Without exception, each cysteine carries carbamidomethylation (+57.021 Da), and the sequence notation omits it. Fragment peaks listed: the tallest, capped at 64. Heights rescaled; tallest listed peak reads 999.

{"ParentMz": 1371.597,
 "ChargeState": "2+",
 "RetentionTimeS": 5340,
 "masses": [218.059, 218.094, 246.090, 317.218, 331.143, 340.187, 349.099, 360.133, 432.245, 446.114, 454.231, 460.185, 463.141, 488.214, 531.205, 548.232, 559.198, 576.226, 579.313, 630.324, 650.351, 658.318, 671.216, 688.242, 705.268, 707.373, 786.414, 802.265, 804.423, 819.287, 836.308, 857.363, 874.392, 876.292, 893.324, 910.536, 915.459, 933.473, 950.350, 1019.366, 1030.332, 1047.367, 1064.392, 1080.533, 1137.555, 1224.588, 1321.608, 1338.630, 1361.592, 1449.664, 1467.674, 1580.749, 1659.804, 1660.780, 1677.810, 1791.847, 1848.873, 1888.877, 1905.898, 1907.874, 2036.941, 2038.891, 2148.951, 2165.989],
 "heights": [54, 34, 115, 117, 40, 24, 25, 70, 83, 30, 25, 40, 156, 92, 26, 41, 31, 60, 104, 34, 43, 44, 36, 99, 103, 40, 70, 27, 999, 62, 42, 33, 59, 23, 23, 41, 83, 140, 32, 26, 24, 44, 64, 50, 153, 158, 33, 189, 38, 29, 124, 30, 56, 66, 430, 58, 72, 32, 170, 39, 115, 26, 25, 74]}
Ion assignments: 246.090 [int. MGG], 317.218 [y3], 340.187 [int. PLE], 360.133 [int. MGGN], 432.245 [y4], 446.114 [b3-H2O], 454.231 [int. NPLE], 488.214 [int. PGAFD], 559.198 [b4-H2O], 579.313 [y5], 650.351 [y6], 688.242 [b5-H2O], 707.373 [y7], 786.414 [y8-H2O], 804.423 [y8], 819.287 [b6-H2O], 915.459 [y9-H2O], 933.473 [y9], 1047.367 [b9-H2O], 1080.533 [y10], 1137.555 [y11], 1224.588 [y12], 1321.608 [y13-NH3], 1338.630 [y13], 1449.664 [y14-H2O], 1467.674 [y14], 1580.749 [y15], 1659.804 [y16-H2O], 1660.780 [y16-NH3], 1677.810 [y16], 1791.847 [y17], 1848.873 [y18], 1888.877 [y19-NH3], 1905.898 [y19], 2036.941 [y20], 2148.951 [y21-NH3], 2165.989 [y21]
Potential peptides:
  [Acetyl]-M[Oxidation]NCIEMGGNPLENSGFEPGAFDGLK [99%]
Formula: C116H176N30O41S3
Calculated mass: 2741.1771 Da
Matched intensity: 78%
Backbone bonds with an ion: 19 of 24
Protein match: Biglycan (BGN, P21810)
Species: Homo sapiens

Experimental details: Sample source (organism): Homo sapiens. Conditions of this sample: material: lung tissue; clinical group: adjacent non-malignant lung tissue; method: nanoLC-MS/MS, Q Exactive Plus, data-dependent, label-free. Method used for fragmentation: HCD.